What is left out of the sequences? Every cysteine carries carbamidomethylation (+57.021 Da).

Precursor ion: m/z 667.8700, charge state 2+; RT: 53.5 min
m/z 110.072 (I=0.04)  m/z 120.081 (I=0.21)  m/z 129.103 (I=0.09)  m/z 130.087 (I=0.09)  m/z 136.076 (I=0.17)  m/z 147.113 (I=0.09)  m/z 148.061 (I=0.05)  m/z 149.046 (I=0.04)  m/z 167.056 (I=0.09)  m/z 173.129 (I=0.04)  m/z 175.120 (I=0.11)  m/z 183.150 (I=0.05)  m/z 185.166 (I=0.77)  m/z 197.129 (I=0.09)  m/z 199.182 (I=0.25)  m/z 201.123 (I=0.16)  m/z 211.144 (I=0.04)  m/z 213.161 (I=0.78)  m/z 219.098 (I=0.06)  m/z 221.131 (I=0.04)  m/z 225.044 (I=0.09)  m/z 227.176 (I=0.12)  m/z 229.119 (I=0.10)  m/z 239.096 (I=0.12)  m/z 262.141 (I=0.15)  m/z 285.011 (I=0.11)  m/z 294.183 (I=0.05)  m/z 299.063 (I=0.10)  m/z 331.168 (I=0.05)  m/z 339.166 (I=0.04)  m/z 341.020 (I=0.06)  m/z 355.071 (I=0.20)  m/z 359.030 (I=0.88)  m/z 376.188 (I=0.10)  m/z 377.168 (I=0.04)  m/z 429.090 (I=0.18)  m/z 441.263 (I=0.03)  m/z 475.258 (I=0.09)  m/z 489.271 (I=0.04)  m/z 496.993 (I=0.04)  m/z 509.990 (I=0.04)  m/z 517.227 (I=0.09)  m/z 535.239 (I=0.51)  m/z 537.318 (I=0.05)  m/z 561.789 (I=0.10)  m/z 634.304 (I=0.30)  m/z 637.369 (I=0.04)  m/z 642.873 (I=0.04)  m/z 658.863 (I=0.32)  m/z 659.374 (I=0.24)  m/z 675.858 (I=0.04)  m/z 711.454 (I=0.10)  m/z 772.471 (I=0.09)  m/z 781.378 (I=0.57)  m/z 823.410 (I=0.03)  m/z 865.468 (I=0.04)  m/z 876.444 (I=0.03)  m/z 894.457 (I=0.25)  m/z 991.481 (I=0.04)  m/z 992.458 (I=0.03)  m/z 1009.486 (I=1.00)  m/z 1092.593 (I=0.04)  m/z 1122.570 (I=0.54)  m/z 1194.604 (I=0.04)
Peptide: VLIN[Deamidated]LFVGTDDK
Confidence: 99%
Could also be: nothing close
Monoisotopic mass: 1333.7129 Da; Mass error: +9.4 ppm; Explained intensity: 66%; From protein: Neprilysin (MME, P08473); Protein positions: 199-210; Precursor neutral mass: 1333.725 Da; Order taken from the database: V1-L2, G8-T9
Peak assignments: 147.113 (y1 +K), 262.141 (y2 +D), 377.168 (y3 +D), 535.239 (y5 +GT), 634.304 (y6 +V), 781.378 (y7 +F), 894.457 (y8 +L), 1009.486 (y9 +N[Deamidated]), 1122.570 (y10 +I), 561.789 (y10(2+)), 213.161 (b2 +VL), 129.103 (y1-18), 130.087 (y1-17), 517.227 (y5-18), 876.444 (y8-18), 991.481 (y9-18), 992.458 (y9-17), 185.166 (a2), 658.863 (precursor-18(2+)), 199.182 (internal LI-28), 201.123 (internal IN[Deamidated]-28), 227.176 (internal LI), 229.119 (internal IN[Deamidated]), 376.188 (internal N[Deamidated]LF), 475.258 (internal N[Deamidated]LFV), 489.271 (internal IN[Deamidated]LF), 120.081 (F immonium)

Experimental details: Sample organism: Homo sapiens. enzyme=trypsin. The fragmentation method was HCD.